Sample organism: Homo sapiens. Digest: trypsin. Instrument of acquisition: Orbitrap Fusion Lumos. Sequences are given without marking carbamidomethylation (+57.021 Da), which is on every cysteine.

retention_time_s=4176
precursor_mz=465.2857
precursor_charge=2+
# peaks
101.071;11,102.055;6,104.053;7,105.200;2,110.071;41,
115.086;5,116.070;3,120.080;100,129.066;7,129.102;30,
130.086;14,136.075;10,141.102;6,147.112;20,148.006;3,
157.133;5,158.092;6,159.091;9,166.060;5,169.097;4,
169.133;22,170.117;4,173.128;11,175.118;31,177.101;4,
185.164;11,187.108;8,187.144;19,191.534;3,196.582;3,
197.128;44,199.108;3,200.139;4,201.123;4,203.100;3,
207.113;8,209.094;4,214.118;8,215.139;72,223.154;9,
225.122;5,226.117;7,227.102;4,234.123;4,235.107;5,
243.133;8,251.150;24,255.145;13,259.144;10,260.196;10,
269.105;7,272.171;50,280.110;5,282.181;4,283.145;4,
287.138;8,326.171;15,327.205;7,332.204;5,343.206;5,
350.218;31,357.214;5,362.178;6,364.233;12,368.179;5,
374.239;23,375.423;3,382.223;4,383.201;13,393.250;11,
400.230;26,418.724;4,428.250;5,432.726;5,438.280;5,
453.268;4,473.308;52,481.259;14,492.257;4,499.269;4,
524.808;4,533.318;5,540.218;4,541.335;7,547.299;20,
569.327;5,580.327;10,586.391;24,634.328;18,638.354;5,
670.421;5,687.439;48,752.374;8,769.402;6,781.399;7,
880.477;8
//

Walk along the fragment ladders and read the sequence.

Converting the precursor at m/z 465.2857 (2+) to neutral mass gives 928.557 Da.

y-ion series, C-terminus onward, starting at 19.018 (water plus a proton):
y1 147.112: +128.094 = K
y2 260.196: +113.084 = L/I
y3 374.239: +114.043 = N
y4 473.308: +99.069 = V
y5 586.391: +113.083 = L/I
y6 687.439: +101.048 = T
MH+ exceeds the last y ion by 242.13, corresponding to possibly E + L/I, or K + N (order not shown)

From these steps alone: <gap 242.13>TLVNLK. Each L may be isoleucine.

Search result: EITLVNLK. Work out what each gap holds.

EI weighs 242.127, for the gap of 242.13.
Calculated mass 928.559 Da; observed 928.557 Da.

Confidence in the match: very high, 99%
Matched peaks:
* 147.112 = y1
* 260.196 = y2
* 374.239 = y3
* 473.308 = y4
* 586.391 = y5
* 687.439 = y6
* 243.133 = b2
* 129.102 = y1-H2O
* 130.086 = y1-NH3
* 357.214 = y3-NH3
* 225.122 = b2-H2O
* 326.171 = b3-H2O
* 102.055 = a1
* 215.139 = a2
* 327.205 = int LVN
* 428.250 = int TLVN
Another precursor seems to contribute: VLHMVGDKPVFSFQPR (4+, m/z 465.00): y1 175.118, y2 272.171, b3 350.218, y3 400.230, b4 481.259, y4 547.299, b5 580.327, y5 634.328, b7 752.374, y6 781.399